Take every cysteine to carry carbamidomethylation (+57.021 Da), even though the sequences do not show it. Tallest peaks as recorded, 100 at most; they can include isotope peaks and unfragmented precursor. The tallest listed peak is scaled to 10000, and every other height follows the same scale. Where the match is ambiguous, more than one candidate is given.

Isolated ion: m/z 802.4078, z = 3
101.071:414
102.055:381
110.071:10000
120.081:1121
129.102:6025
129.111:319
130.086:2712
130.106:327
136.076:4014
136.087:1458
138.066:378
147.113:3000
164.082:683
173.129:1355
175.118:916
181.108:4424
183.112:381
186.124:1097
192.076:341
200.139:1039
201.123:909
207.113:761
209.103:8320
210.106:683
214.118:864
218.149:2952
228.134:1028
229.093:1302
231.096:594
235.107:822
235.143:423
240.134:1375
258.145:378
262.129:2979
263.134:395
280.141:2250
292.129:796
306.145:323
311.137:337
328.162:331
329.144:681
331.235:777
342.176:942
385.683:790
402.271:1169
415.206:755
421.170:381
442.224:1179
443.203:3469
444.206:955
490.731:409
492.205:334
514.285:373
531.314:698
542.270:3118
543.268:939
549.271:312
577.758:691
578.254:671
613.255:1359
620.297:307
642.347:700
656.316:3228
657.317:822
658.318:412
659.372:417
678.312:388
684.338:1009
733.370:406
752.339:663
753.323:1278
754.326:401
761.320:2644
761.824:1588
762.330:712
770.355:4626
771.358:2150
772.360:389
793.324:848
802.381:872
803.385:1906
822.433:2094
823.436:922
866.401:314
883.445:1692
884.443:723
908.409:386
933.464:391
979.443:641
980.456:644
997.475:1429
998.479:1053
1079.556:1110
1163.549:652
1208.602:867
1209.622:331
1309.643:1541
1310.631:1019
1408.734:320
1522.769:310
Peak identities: 101.071 imm(Q); 102.055 imm(E); 110.071 imm(H); 129.102 y1-H2O; 130.086 y1-NH3; 130.106 y1-H2O 13C; 136.076 imm(Y); 147.113 y1; 181.108 a2; 186.124 internal VN-CO; 200.139 y2-H2O; 201.123 y2-NH3; 207.113 internal AY-CO; 209.103 b2; 210.106 b2 13C; 214.118 internal VN; 218.149 y2; 228.134 internal NL; 229.093 internal NN; 231.096 internal TE; 235.107 internal AY; 240.134 internal EK-H2O; 258.145 internal EK; 262.129 b3-H2O; 263.134 b3-H2O 13C; 280.141 b3; 292.129 internal YQ; 306.145 internal AAY; 311.137 internal QEA-H2O; 328.162 internal VNN; 329.144 internal QEA; 331.235 y3; 342.176 internal NNL; 385.683 b7^2+; 402.271 y4; 415.206 a4; 421.170 internal YQE; 442.224 b8^2+; 443.203 b4; 444.206 internal NVTE; 490.731 b9-NH3^2+; 492.205 internal YQEA; 514.285 y5-NH3; 531.314 y5; 542.270 b5; 543.268 b5 13C; 642.347 y6-NH3; 656.316 b6; 657.317 b6 13C; 658.318 b6 13C2; 659.372 y6; 752.339 b7-H2O; 753.323 b7-NH3; 754.326 b7-NH3 13C; 770.355 b7; 771.358 b7 13C; 772.360 b7 13C2; 822.433 y7; 823.436 y7 13C; 866.401 b8-NH3; 883.445 b8; 884.443 b8 13C; 980.456 b9-NH3; 997.475 b9; 998.479 b9 13C; 1079.556 y9; 1208.602 y10; 1309.643 y11; 1408.734 y12; 1522.769 y13
Proposed sequence: HAAYVNNLNVTEEKYQEALAK
Confidence: confident, 99%
Competing matches: none in contention
Elemental formula: C106H165N29O35; Calculated monoisotopic mass: 2404.2023 Da; Precursor error: -0.3 ppm; Matched intensity: 81%; Organism: Homo sapiens; Order not fixed by the main ion series: H1-A2, E13-K14

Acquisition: Sample source (organism): Homo sapiens. Experimental condition: material: primary fibroblasts; treatment: interleukin 1-beta; extract: cytoplasmic fraction; method: Q Exactive, data-dependent, label-free. Fragmentation was done with HCD.